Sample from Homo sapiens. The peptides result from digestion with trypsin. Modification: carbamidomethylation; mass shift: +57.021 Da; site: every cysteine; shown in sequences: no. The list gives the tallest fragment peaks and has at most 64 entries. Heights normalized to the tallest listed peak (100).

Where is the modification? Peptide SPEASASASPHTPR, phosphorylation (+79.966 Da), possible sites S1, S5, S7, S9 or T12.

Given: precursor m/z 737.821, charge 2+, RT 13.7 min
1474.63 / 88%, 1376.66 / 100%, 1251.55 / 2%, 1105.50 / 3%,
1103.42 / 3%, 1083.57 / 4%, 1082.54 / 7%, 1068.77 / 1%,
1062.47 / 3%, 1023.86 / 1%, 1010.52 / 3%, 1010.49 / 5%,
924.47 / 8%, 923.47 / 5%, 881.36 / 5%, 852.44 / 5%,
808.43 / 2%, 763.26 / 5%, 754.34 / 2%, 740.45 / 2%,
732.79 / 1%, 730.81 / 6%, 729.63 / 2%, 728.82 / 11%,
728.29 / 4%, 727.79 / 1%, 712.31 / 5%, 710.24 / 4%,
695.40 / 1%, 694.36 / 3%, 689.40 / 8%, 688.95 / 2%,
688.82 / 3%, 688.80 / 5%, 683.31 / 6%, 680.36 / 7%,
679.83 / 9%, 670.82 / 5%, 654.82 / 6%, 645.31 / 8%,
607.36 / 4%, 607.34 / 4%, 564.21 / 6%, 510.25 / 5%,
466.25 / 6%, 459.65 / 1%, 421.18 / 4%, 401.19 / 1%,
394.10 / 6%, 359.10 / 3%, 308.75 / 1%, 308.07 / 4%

Putting the modification on S1 matches b(3) at 394.10 and y(10) at 1010.49; putting it on S5 does not. S1 fits b(3) at 394.10, y(8) at 852.44 and y(9) at 923.47; the alternative, S7, fails to. Modification at S1 explains b(3) at 394.10, y(8) at 852.44 and y(9) at 923.47; modification at S9 does not. Modification site S1, peptide S[+79.9663]PEASASASPHTPR.

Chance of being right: 0.98
Peaks accounted for: 1474.63 (prec) | 728.82 (prec-H2O²⁺) | 645.31 (y(13)-H2O²⁺) | 683.31 (b(8)-H3PO4) | 394.10 (b(3)) | 763.26 (b(8)-H2O) | 852.44 (y(8)) | 923.47 (y(9)) | 1010.49 (y(10)) | 607.34 (y(5)) | 710.24 (b(7)) | 1105.50 (b(12)-H3PO4) | 694.36 (y(6)) | 688.82 (prec-H3PO4²⁺)